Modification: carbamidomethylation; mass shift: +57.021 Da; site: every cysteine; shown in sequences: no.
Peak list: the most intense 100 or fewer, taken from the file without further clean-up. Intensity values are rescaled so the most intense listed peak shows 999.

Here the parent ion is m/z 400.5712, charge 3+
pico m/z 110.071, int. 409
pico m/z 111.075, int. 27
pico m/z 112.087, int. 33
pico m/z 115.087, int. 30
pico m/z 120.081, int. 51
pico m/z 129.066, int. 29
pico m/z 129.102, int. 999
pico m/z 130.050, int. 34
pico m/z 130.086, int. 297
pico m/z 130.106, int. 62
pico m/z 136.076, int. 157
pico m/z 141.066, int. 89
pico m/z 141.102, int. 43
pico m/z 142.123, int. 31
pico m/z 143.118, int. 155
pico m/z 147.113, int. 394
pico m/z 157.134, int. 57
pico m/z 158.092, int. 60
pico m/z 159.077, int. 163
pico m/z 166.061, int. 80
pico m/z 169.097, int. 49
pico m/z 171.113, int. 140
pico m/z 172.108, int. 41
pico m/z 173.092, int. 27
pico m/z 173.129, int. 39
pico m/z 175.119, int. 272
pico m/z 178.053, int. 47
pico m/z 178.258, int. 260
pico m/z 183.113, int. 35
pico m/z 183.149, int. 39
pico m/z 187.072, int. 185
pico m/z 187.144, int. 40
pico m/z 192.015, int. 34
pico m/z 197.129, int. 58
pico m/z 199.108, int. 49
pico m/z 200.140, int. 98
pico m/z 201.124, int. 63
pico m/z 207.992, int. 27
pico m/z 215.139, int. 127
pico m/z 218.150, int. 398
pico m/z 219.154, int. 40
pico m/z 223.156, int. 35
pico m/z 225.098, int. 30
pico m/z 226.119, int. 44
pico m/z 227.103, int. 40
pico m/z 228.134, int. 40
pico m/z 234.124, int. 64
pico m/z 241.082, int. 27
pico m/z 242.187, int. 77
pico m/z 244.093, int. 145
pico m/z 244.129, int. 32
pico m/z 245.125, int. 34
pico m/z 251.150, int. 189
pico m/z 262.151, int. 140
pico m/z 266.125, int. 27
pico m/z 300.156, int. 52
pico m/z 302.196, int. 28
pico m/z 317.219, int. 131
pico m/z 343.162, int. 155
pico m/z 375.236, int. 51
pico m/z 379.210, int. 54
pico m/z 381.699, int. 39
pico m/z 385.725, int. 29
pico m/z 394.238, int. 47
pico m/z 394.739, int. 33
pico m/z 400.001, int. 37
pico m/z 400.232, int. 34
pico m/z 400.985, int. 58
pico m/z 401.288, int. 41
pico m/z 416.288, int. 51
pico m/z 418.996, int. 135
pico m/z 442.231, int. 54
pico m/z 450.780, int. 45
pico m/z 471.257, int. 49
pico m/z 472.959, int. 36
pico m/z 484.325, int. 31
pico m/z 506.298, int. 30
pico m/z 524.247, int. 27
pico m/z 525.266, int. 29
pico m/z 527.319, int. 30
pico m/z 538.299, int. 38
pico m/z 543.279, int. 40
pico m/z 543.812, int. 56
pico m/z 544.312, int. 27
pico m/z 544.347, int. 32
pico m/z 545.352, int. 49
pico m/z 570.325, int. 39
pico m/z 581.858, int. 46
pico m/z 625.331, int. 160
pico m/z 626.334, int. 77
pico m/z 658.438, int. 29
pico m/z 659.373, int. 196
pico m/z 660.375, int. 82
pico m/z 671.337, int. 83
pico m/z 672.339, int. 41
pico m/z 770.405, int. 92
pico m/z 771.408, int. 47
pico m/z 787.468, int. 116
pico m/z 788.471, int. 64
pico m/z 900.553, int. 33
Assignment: LGELKDQVVAK
Assignment confidence: 99%
Molecular formula: C53H94N14O17 | Monoisotopic mass: 1198.6921 Da | Precursor mass error: -0.3 ppm | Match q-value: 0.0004
Assigned peaks: 147.113 (y1); 218.150 (y2); 317.219 (y3); 416.288 (y4); 544.347 (y5); 659.373 (y6); 787.468 (y7); 394.238 (y7(2+)); 900.553 (y8); 450.780 (y8(2+)); 543.812 (y10(2+)); 171.113 (b2); 300.156 (b3); 129.102 (y1-H2O); 130.086 (y1-NH3); 200.140 (y2-H2O); 201.124 (y2-NH3); 527.319 (y5-NH3); 385.725 (y7-NH3(2+)); 506.298 (y9-H2O(2+)); 143.118 (a2); 343.162 (internal DQV); 442.231 (internal DQVV); 471.257 (internal KDQV); 130.106 (y1-H2O iso1); 219.154 (y2 iso1); 394.739 (y7(2+) iso1); 544.312 (y10(2+) iso1); 660.375 (y6 iso1); 788.471 (y7 iso1)

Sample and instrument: The proteins were cleaved with trypsin. The instrument in this experiment was Orbitrap Fusion Lumos; ions were fragmented by HCD.